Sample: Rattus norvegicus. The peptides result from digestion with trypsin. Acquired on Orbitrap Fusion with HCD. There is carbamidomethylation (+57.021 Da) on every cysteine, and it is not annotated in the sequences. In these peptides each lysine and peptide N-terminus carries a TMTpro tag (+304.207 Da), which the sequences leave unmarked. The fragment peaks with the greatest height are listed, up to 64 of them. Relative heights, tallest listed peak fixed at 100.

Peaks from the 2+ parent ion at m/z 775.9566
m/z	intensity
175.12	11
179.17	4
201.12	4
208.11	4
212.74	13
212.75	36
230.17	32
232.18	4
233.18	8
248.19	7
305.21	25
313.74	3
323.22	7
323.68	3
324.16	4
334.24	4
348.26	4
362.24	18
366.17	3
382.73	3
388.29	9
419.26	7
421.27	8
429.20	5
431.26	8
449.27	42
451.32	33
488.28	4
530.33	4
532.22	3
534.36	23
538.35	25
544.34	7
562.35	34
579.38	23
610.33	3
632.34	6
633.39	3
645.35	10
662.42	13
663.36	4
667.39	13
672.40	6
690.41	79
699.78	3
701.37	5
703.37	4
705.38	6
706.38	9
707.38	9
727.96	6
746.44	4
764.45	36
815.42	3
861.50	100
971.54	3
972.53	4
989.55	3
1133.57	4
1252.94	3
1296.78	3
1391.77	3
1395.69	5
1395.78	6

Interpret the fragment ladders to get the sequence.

At charge 2+, a precursor m/z of 775.9566 gives a neutral mass of 1549.899 Da.

y-ion series, C-terminus onward, starting at 19.018 (water plus a proton):
y1 451.32: +432.30 = K(+304.21)
y2 538.35: +87.03 = S
y3 667.39: +129.04 = E
y4 764.45: +97.06 = P
y5 861.50: +97.05 = P
y6 989.55: +128.05 = Q
Going from the last y ion to the whole peptide (MH+): 561.36 = a gap, perhaps R + T, after taking off the terminal +304.21

b ions, from the N-terminus, starting at a proton (1.007):
b1 362.24: +361.23 = G with the terminal +304.21
b2 449.27: +87.03 = S
b3 562.35: +113.08 = L/I
b4 690.41: +128.06 = Q

Peptide matched to the spectrum: GSLQPPESK, computed mass 1549.896 Da. The mass differences alone cannot distinguish L from I.

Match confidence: 99%
Annotated peaks:
| m/z | ion |
|---|---|
| 201.12 | int. SL |
| 305.21 | cleaved tag |
| 324.16 | int. PPE |
| 334.24 | a_1 |
| 362.24 | b_1 |
| 382.73 | y_4++ |
| 421.27 | a_2 |
| 431.26 | y_5++ |
| 449.27 | b_2 |
| 451.32 | y_1 |
| 534.36 | a_3 |
| 538.35 | y_2 |
| 544.34 | b_3-H2O |
| 562.35 | b_3 |
| 662.42 | a_4 |
| 667.39 | y_3 |
| 672.40 | b_4-H2O |
| 690.41 | b_4 |
| 746.44 | y_4-H2O |
| 764.45 | y_4 |
| 861.50 | y_5 |
| 971.54 | y_6-H2O |
| 972.53 | y_6-NH3 |
| 989.55 | y_6 |